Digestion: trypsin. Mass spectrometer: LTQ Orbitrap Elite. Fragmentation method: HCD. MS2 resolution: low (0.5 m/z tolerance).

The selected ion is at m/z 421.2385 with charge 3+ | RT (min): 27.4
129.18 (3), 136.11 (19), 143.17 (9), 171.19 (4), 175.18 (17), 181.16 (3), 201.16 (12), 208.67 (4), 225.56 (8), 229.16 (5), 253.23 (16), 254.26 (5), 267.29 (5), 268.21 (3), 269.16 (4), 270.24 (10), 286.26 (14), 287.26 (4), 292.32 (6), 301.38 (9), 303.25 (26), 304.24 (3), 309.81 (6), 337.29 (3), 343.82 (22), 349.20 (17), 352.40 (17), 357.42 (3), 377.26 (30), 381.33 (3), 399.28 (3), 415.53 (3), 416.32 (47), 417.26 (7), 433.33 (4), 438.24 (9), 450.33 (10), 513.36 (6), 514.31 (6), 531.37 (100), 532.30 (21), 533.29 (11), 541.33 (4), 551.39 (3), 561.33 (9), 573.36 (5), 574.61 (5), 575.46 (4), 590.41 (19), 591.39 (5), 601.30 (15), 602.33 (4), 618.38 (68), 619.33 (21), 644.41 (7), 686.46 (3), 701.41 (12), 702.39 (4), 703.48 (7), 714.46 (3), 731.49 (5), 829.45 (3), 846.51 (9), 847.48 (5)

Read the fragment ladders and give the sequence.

The neutral mass of the precursor (m/z 421.2385, 3+) is 1260.694 Da.

y ions: C-terminus first, starting mass water plus a proton (19.018):
y1 175.18: +156.16 = R
y2 303.25: +128.07 = K/Q
y3 416.32: +113.07 = L/I
y4 531.37: +115.05 = D
y5 644.41: +113.04 = L/I
y6 701.41: +57.00 = G
Beyond the last y ion, up to the whole peptide (MH+): 560.29 = a gap (residues unknown)

b fragments, read from the N-terminus, starting with one proton (1.007):
b2 270.24: +269.23 = a gap that may be L/I + R (this step gives no order)
b3 433.33: +163.09 = Y
b4 561.33: +128.00 = K/Q
b5 618.38: +57.05 = G
b6 731.49: +113.11 = L/I
b7 846.51: +115.02 = D
From the end of the b ladder to the whole peptide (MH+, less water): 397.18 = a gap (residues unknown)

The steps fix [269.23]Y(K/Q)GLDL(K/Q)R, where a mass stands for residues that they leave open. Each L may be isoleucine.

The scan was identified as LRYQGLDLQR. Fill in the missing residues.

The gap of 269.23 is LR, calculated 269.185.
Whole peptide: calculated 1260.694 Da, measured 1260.694.

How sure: confident, 99%
Peak identities: y4 (531.37) | b5 (618.38) | y3 (416.32) | y2 (303.25) | y4 isotope (532.30) | b5 isotope (619.33) | imm. Y (136.11) | y1 (175.18) | b2-17 (253.23) | y2-17 (286.26) | y6 (701.41) | b2 (270.24) | b4 (561.33) | b7 (846.51) | y5 (644.41) | y3 isotope (417.26) | y4-17 (514.31) | y4-18 (513.36) | b5^2 (309.81) | b6 (731.49) | b7 isotope (847.48) | b3 (433.33) | y6 isotope (702.39) | b6-17 (714.46) | y3-17 (399.28)